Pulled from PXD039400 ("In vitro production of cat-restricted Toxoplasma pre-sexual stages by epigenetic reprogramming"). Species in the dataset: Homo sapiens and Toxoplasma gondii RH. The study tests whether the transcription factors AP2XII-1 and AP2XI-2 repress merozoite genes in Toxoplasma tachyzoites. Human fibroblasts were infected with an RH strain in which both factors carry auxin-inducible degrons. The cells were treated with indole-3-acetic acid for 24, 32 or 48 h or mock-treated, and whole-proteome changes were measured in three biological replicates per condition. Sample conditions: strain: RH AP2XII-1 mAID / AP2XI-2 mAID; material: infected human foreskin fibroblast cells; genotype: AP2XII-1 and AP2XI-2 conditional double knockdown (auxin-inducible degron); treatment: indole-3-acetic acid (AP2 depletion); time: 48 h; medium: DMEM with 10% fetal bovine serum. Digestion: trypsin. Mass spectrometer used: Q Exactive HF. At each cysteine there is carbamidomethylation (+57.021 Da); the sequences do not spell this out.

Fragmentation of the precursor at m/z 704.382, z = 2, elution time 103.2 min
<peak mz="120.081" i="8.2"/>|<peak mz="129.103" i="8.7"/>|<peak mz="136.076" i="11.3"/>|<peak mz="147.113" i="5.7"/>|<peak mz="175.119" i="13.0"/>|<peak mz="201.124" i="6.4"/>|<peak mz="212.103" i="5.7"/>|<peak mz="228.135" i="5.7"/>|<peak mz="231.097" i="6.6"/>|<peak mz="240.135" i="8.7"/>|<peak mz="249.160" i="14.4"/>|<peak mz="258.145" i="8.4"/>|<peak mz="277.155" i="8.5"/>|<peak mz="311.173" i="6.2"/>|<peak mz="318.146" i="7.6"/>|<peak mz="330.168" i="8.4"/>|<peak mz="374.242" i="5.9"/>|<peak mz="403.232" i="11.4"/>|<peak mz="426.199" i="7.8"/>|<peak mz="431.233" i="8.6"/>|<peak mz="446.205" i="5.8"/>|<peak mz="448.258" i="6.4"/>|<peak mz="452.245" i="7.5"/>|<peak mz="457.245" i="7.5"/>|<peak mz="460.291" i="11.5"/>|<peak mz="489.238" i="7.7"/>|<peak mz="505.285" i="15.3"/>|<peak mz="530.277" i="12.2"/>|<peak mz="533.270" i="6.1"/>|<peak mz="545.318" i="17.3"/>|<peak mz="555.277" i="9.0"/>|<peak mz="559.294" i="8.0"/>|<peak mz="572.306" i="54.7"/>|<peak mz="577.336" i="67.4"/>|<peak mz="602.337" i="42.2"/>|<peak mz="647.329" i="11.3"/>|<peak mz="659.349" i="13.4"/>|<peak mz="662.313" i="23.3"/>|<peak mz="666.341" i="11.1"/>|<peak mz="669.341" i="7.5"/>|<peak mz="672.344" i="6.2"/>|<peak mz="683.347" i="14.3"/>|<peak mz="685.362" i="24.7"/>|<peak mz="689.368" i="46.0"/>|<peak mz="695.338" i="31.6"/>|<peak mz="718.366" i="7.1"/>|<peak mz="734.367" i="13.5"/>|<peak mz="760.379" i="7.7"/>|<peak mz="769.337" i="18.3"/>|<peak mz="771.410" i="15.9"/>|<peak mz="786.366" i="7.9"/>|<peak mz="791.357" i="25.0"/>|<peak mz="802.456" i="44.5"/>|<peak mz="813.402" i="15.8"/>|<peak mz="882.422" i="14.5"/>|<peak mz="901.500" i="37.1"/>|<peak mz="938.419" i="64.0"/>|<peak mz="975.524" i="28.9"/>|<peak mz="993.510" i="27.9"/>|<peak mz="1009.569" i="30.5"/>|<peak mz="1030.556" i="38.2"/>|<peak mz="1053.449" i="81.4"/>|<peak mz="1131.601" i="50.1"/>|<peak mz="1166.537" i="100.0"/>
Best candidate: LYTEVISPMVQK
Conf.: 0.99
Elemental formula: C64H106N14O19S
Explained intensity: 28%
Bonds covered: 9 of 11
Ion assignments:
<peak mz="120.081" i="8.2"/> [?]|<peak mz="129.103" i="8.7"/> [y1-H2O]|<peak mz="136.076" i="11.3"/> [Imm-Y]|<peak mz="147.113" i="5.7"/> [y1]|<peak mz="175.119" i="13.0"/> [?]|<peak mz="201.124" i="6.4"/> [?]|<peak mz="212.103" i="5.7"/> [?]|<peak mz="228.135" i="5.7"/> [?]|<peak mz="231.097" i="6.6"/> [?]|<peak mz="240.135" i="8.7"/> [?]|<peak mz="249.160" i="14.4"/> [a2]|<peak mz="258.145" i="8.4"/> [y2-NH3]|<peak mz="277.155" i="8.5"/> [b2]|<peak mz="311.173" i="6.2"/> [?]|<peak mz="318.146" i="7.6"/> [?]|<peak mz="330.168" i="8.4"/> [TEV internal]|<peak mz="374.242" i="5.9"/> [y3]|<peak mz="403.232" i="11.4"/> [?]|<peak mz="426.199" i="7.8"/> [?]|<peak mz="431.233" i="8.6"/> [?]|<peak mz="446.205" i="5.8"/> [?]|<peak mz="448.258" i="6.4"/> [?]|<peak mz="452.245" i="7.5"/> [?]|<peak mz="457.245" i="7.5"/> [?]|<peak mz="460.291" i="11.5"/> [?]|<peak mz="489.238" i="7.7"/> [b4-H2O]|<peak mz="505.285" i="15.3"/> [y4]|<peak mz="530.277" i="12.2"/> [?]|<peak mz="533.270" i="6.1"/> [?]|<peak mz="545.318" i="17.3"/> [?]|<peak mz="555.277" i="9.0"/> [?]|<peak mz="559.294" i="8.0"/> [?]|<peak mz="572.306" i="54.7"/> [?]|<peak mz="577.336" i="67.4"/> [?]|<peak mz="602.337" i="42.2"/> [y5]|<peak mz="647.329" i="11.3"/> [?]|<peak mz="659.349" i="13.4"/> [?]|<peak mz="662.313" i="23.3"/> [?]|<peak mz="666.341" i="11.1"/> [?]|<peak mz="669.341" i="7.5"/> [?]|<peak mz="672.344" i="6.2"/> [y6-NH3]|<peak mz="683.347" i="14.3"/> [?]|<peak mz="685.362" i="24.7"/> [?]|<peak mz="689.368" i="46.0"/> [y6]|<peak mz="695.338" i="31.6"/> [?]|<peak mz="718.366" i="7.1"/> [?]|<peak mz="734.367" i="13.5"/> [?]|<peak mz="760.379" i="7.7"/> [?]|<peak mz="769.337" i="18.3"/> [?]|<peak mz="771.410" i="15.9"/> [?]|<peak mz="786.366" i="7.9"/> [?]|<peak mz="791.357" i="25.0"/> [?]|<peak mz="802.456" i="44.5"/> [y7]|<peak mz="813.402" i="15.8"/> [?]|<peak mz="882.422" i="14.5"/> [?]|<peak mz="901.500" i="37.1"/> [y8]|<peak mz="938.419" i="64.0"/> [?]|<peak mz="975.524" i="28.9"/> [?]|<peak mz="993.510" i="27.9"/> [?]|<peak mz="1009.569" i="30.5"/> [?]|<peak mz="1030.556" i="38.2"/> [y9]|<peak mz="1053.449" i="81.4"/> [?]|<peak mz="1131.601" i="50.1"/> [y10]|<peak mz="1166.537" i="100.0"/> [?]